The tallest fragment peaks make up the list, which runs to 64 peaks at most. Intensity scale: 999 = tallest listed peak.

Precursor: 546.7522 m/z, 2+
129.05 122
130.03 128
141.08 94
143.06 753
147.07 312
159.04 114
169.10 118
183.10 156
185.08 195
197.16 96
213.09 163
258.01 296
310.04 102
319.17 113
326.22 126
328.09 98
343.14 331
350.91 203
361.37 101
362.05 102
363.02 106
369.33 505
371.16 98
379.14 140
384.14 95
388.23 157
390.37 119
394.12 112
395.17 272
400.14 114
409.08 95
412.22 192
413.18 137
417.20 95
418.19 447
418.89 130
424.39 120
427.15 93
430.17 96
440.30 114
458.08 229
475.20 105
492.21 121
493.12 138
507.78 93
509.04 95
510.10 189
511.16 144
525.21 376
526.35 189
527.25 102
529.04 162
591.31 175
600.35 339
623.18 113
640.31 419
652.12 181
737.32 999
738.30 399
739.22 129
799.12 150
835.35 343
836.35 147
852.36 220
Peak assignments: 129.05 = y1-H2O, 130.03 = y1-NH3, 143.06 = b2, 147.07 = y1, 258.01 = b3, 343.14 = y3, 369.33 = y7-H3PO4++, 412.22 = y4-H3PO4, 418.19 = y7++, 492.21 = y4-H2O, 493.12 = y4-NH3, 510.10 = y4, 525.21 = y5-H3PO4, 623.18 = y5, 640.31 = y6-H3PO4, 737.32 = y7-H3PO4, 738.30 = y6, 739.22 = y6 iso1, 835.35 = y7, 836.35 = y7 iso1, 852.36 = y8-H3PO4
Best candidate: AADPDLS(ph)PVK
Confidence in the match: confident
Formula: C44H74N11O19P; Calculated monoisotopic mass: 1091.4900 Da; Error: -0.1 ppm; Protein's organism: Mus musculus; Order not shown by the fragments: P8-V9

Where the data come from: organism=Mus musculus. The sample: material: endothelial cells; extract: phosphopeptide enrichment, Fe-NTA. The experiment used Orbitrap Fusion Lumos as its mass spectrometer. The fragment scans are low resolution (about ±0.5 m/z).